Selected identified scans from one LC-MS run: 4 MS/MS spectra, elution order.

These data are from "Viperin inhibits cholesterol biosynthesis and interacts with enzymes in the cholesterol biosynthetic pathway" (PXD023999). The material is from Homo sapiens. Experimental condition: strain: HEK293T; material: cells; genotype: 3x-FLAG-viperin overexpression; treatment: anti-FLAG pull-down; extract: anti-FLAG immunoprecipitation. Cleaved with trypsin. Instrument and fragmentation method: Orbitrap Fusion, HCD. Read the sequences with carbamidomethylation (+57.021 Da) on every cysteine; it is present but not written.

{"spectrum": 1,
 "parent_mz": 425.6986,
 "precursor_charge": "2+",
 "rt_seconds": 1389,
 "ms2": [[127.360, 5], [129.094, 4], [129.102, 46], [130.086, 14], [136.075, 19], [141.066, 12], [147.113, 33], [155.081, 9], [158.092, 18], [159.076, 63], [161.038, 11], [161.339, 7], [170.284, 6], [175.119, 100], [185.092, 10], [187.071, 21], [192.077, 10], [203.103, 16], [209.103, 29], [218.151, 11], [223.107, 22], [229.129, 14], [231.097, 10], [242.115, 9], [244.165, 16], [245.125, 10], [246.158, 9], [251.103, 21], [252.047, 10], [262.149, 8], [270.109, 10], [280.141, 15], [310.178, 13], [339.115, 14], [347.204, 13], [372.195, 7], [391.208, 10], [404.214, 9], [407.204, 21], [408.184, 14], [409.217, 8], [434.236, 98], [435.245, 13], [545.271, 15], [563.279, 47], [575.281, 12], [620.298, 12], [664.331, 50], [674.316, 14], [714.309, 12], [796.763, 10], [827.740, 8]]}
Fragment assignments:
175.119	y1
246.158	y2
347.204	y3
434.236	y4
563.279	y5
664.331	y6
187.071	b2
158.092	y1-NH3
229.129	y2-NH3
545.271	y5-H2O
270.109	b3-H2O
159.076	a2
203.103	int TE-CO
231.097	int TE
Candidate peptides:
* DATESTAR	confident, 99%
Modifications: none; Formula: C32H55N11O16; Intensity explained: 49%; Stretches of unproven order: D1-A2

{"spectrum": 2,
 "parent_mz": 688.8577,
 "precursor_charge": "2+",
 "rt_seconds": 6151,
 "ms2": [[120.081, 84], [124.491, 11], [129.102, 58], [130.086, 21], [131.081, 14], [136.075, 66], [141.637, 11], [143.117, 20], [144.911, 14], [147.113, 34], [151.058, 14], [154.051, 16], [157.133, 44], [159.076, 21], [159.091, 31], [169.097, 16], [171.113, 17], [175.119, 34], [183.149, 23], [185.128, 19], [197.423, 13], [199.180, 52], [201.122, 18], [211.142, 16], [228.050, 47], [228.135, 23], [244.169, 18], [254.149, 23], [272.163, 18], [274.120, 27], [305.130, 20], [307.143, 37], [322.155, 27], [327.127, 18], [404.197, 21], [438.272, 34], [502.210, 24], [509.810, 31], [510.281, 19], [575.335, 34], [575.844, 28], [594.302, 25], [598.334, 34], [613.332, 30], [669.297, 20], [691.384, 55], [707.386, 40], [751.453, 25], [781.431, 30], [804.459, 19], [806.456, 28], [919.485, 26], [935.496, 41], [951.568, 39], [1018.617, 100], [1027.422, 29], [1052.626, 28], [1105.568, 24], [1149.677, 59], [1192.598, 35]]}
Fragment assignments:
147.113	y1
307.143	y2
691.384	y6
804.459	y7
919.485	y8
1105.568	y10
1192.598	y11
185.128	b2
272.163	b3
129.102	y1-H2O
130.086	y1-NH3
254.149	b3-H2O
157.133	a2
244.169	a3
Candidate peptides:
* LASADDIGTLICK	confident, 99%
Modifications: only the fixed ones; Formula: C58H101N15O21S; Intensity explained: 24%; Stretches of unproven order: L1-A2, A4-D5, G8-I11

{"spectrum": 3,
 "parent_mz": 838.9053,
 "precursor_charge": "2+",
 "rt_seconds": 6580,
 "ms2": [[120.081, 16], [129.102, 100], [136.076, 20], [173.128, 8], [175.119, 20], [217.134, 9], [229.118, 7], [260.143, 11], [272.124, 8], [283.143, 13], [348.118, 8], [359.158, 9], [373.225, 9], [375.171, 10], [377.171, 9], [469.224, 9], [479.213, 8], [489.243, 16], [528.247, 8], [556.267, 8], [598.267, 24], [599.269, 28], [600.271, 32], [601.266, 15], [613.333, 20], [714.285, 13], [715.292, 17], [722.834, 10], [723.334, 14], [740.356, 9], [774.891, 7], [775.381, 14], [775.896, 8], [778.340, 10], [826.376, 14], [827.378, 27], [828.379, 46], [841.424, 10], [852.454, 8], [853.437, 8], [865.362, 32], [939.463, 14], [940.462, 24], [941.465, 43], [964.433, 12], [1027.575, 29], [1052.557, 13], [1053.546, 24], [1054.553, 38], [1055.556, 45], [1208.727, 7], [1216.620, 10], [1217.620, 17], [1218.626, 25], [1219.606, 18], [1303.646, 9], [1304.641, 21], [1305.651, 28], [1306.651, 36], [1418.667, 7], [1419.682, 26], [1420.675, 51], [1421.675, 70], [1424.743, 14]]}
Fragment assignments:
175.119	y1
469.224	y3
598.267	y4
826.376	y6
939.463	y7
1052.557	y8
260.143	b2
375.171	b3
136.076	immonium Y
Candidate peptides:
* MKDSYLILDEYMR	probable, 90%
Modifications: none; Formula: C74H117N17O23S2; Intensity explained: 11%; Stretches of unproven order: M1-K2, S4-Y5, L8-D9, Y11-M12

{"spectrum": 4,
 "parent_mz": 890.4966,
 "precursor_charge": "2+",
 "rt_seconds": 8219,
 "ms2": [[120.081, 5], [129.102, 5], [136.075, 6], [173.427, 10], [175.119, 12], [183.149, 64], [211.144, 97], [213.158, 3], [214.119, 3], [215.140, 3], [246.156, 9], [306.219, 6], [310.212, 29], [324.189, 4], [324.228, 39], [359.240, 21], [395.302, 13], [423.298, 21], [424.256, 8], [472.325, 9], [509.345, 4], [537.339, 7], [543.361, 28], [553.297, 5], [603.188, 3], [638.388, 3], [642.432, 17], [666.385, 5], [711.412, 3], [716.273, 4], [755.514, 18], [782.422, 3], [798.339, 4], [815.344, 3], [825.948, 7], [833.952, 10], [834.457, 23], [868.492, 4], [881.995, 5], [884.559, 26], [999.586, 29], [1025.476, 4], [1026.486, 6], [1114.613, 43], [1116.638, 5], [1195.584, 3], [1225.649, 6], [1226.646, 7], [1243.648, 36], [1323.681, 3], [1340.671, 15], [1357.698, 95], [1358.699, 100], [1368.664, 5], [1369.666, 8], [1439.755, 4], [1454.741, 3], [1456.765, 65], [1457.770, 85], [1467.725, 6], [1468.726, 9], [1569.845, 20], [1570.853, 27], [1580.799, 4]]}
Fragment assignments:
175.119	y1
246.156	y2
359.240	y3
472.325	y4
543.361	y5
642.432	y6
755.514	y7
884.559	y8
999.586	y9
1114.613	y10
1243.648	y11
1357.698	y12
1456.765	y13
1569.845	y14
833.952	y15 2+
211.144	b2
324.228	b3
423.298	b4
537.339	b5
666.385	b6
1025.476	b9
1225.649	y11-H2O
1340.671	y12-NH3
306.219	b3-H2O
183.149	a2
395.302	a4
509.345	a5
638.388	a6
213.158	int IV
214.119	int VN
310.212	int PIV
424.256	int PIVN
553.297	int PIVNE
1226.646	y11-H2O isotope
1358.699	y12 isotope
1457.770	y13 isotope
1570.853	y14 isotope
Candidate peptides:
* LPIVNEDDELVAIIAR	confident, 99%
Modifications: none; Formula: C79H134N20O26; Intensity explained: 87%; Stretches of unproven order: none